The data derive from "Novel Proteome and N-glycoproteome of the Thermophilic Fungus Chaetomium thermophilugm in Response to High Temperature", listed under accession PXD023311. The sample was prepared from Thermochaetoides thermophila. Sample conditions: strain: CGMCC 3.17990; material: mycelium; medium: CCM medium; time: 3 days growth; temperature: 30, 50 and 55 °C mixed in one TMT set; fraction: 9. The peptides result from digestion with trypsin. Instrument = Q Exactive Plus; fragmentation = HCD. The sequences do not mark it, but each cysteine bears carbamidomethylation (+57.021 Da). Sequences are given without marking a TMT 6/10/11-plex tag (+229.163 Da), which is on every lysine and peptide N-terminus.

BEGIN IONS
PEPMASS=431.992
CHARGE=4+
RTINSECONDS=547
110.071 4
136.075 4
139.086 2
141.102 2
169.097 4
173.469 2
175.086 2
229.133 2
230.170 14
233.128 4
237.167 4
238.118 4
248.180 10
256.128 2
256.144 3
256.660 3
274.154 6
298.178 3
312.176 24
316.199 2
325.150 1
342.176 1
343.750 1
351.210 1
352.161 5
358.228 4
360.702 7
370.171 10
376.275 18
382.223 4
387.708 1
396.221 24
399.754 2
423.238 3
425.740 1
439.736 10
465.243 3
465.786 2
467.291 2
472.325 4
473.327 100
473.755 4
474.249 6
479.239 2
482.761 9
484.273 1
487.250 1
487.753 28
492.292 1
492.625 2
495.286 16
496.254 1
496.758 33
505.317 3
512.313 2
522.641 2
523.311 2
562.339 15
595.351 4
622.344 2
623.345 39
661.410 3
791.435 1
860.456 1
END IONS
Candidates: {"QHQPASNPYPK": "99%"}
Mods: only the fixed ones
Formula: C72[13C]8H123N19[15N]2O21
Intensity explained: 74%
Bond coverage: 9 of 10
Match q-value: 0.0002
Protein's organism: Chaetomium thermophilum
Residues whose order the peaks leave open: P8-Y9
Explained peaks:
mz,ion
110.07,Imm-H
136.08,Imm-Y
141.10,internal PA-CO
169.10,internal PA
230.17,whole tag
237.17,y2++
238.12,internal PAS-H2O
256.13,internal PAS
312.18,b3++
358.23,b1
360.70,b4++
370.17,internal PASN
376.28,y1
387.71,b5-NH3++
396.22,b5++
439.74,b6++
467.29,a2
473.33,y2
487.75,b7-H2O++
495.29,b2
496.76,b7++
595.35,a3
623.35,b3
791.44,b5
860.46,b6-H2O